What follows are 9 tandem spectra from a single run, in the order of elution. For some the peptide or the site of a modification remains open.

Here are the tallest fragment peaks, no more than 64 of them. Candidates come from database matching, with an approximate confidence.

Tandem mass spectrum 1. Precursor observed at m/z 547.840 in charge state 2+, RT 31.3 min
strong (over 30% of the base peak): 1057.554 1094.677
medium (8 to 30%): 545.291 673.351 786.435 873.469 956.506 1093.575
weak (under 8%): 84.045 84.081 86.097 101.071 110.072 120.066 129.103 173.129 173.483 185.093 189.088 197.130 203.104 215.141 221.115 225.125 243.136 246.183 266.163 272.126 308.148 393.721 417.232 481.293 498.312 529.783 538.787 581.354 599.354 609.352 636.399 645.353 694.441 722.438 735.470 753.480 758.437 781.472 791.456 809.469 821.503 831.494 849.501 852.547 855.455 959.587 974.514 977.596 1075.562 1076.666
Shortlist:
1) ELVTRIHKV, probability 90%
Fragment assignments:
246.183 y2
753.480 y6
852.547 y7
243.136 b2
599.354 b5
849.501 b7
977.596 b8
735.470 y6-H2O
225.125 b2-H2O
831.494 b7-H2O
959.587 b8-H2O
215.141 a2
821.503 a7
1094.677 precursor
84.045 immonium E-H2O
84.081 immonium K-NH3
86.097 immonium L/I
110.072 immonium H

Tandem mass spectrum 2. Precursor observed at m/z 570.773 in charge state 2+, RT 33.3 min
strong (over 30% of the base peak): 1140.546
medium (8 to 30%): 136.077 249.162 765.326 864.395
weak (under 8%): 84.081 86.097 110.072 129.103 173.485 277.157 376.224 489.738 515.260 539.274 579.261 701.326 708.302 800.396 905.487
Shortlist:
1) YLVGEERQM[Oxidation], probability 99%
Fragment assignments:
579.261 y4
708.302 y5
765.326 y6
864.395 y7
277.157 b2
376.224 b3
515.260 y4-CH4SO
701.326 y6-CH4SO
800.396 y7-CH4SO
249.162 a2
1140.546 precursor
86.097 immonium L/I
136.077 immonium Y

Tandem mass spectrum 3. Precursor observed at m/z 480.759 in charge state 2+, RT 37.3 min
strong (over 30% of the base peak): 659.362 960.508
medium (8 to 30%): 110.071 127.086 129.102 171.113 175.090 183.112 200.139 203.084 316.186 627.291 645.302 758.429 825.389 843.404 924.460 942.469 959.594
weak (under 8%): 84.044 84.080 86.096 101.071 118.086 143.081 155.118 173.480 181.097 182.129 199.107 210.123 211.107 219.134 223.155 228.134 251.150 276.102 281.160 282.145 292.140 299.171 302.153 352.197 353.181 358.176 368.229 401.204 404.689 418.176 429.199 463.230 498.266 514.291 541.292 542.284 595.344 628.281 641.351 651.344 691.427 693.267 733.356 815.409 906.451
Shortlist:
1) AMVPGHHIV, probability 98%
Fragment assignments:
118.086 y1
368.229 y3
659.362 y6
758.429 y7
203.084 b2
302.153 b3
175.090 a2
960.508 precursor
292.140 int. PGH
429.199 int. PGHH
542.284 int. PGHHI
86.096 immonium L/I
110.071 immonium H
Apparently also in the isolation window: QVAAQM[Oxidation]PTV (2+, m/z 480.75): y2 219.134, b2 228.134, b3 299.171, y3 316.186, b5 498.266, b6 645.302, y7 733.356, b8 843.404

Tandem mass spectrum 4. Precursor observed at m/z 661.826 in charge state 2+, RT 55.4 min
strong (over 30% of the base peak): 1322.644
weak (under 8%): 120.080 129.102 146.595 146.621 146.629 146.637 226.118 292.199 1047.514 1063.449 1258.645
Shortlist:
1) KM[Oxidation]FYSFQDKL, probability 60%
2) something else, probability 40%
Fragment assignments:
1047.514 y8
1063.449 b8
1322.644 precursor
120.080 immonium F

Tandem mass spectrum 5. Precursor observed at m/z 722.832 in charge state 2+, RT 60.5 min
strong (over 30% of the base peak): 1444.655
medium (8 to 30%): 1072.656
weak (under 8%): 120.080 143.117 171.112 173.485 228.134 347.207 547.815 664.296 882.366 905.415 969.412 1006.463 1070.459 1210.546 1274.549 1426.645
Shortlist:
1) GLGFTSSMRGM[Oxidation]DAV, probability 50%
2) GLGFTSSM[Oxidation]RGMDAV, probability 40%
The site of the modification is ambiguous.
Fragment assignments under the best match:
969.412 y9
1070.459 y10
1274.549 y12
171.112 b2
228.134 b3
905.415 y9-CH4SO
1006.463 y10-CH4SO
1210.546 y12-CH4SO
143.117 a2
1444.655 precursor
120.080 immonium F

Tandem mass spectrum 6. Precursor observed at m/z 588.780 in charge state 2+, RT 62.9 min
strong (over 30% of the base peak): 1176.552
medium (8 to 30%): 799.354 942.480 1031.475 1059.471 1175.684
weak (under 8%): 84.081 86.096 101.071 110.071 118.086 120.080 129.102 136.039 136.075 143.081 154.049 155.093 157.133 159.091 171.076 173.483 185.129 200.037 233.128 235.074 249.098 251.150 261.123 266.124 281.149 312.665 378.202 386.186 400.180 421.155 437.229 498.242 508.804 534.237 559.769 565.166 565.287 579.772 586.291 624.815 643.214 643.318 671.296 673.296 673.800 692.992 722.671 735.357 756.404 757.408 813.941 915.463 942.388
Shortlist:
1) SM[Oxidation]WLHQPYV, probability 99%
Fragment assignments:
118.086 y1
281.149 y2
378.202 y3
643.318 y5
756.404 y6
942.480 y7
235.074 b2
421.155 b3
534.237 b4
671.296 b5
799.354 b6
400.180 b6 2+
1059.471 b8
171.076 b2-CH4SO
735.357 b6-CH4SO
1031.475 a8
579.772 precursor-H2O 2+
1176.552 precursor
437.229 int. WLH
565.287 int. WLHQ
86.096 immonium L/I
101.071 immonium Q
110.071 immonium H
136.075 immonium Y
159.091 immonium W

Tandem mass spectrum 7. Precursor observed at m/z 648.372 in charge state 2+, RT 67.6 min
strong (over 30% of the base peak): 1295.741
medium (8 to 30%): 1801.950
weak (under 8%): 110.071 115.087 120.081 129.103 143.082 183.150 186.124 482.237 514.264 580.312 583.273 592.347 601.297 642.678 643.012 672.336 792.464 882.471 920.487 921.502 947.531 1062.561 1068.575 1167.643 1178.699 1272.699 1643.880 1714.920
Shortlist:
1) KVFESIGKFGLA, probability 90%
Fragment assignments:
592.347 y6
792.464 y8
921.502 y9
1068.575 y10
1167.643 y11
1295.741 precursor
120.081 immonium F

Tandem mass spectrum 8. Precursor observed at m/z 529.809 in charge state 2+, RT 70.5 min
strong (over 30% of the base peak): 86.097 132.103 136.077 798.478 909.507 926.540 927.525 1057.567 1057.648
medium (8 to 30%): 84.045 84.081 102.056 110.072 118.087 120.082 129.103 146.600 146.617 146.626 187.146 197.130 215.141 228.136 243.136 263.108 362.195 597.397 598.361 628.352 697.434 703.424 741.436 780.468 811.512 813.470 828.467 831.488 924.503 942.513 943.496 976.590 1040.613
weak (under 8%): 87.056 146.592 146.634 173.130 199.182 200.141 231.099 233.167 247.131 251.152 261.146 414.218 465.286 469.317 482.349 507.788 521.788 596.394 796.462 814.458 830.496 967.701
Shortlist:
1) KLNLEVTEL, probability 65%
2) LNKLESLEL, probability 30%
Another sequence also explains some of the peaks.
Fragment assignments under the best match:
132.103 y1
261.146 y2
362.195 y3
469.317 b4
598.361 b5
697.434 b6
798.478 b7
927.525 b8
243.136 y2-H2O
780.468 b7-H2O
909.507 b8-H2O
84.045 immonium E-H2O
84.081 immonium K-NH3
86.097 immonium L/I
87.056 immonium N
102.056 immonium E
Apparently also in the isolation window: TLLHYISNV (2+, m/z 530.30): y1 118.087, b2 215.141, b4 465.286, b5 628.352, b6 741.436, b7 828.467, b8 942.513

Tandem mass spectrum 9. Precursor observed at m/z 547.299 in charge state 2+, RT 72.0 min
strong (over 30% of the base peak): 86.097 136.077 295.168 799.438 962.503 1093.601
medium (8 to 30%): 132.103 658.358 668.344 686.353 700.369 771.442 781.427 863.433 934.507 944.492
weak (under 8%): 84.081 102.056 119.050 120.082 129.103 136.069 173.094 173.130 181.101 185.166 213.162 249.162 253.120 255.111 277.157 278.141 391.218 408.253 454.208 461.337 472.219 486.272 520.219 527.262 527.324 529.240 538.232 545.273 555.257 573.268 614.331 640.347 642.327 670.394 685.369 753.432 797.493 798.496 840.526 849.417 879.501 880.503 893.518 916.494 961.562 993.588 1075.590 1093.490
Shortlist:
1) EADRTLIYI, probability 99%
Fragment assignments:
132.103 y1
295.168 y2
408.253 y3
893.518 y7
472.219 b4
573.268 b5
686.353 b6
799.438 b7
962.503 b8
277.157 y2-H2O
454.208 b4-H2O
555.257 b5-H2O
668.344 b6-H2O
781.427 b7-H2O
391.218 b7-H2O 2+
944.492 b8-H2O
102.056 a1
173.094 a2
545.273 a5
658.358 a6
771.442 a7
934.507 a8
1093.601 precursor
486.272 int. DRTL
86.097 immonium L/I
136.077 immonium Y

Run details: Material from Homo sapiens was analysed. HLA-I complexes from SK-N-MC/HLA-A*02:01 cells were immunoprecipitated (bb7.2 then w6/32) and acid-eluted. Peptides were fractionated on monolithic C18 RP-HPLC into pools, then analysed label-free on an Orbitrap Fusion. Recorded for this sample: run type: fraction series; strain: SK-N-MC expressing HLA-A*02:01; material: cells; health: Ewing sarcoma; treatment: untreated; extract: HLA class I peptides (bb7.2 immunoprecipitation); fraction: 5. The peptides under study were measured in the absence of a protease digestion step. Measurements were performed with Orbitrap Fusion as the instrument.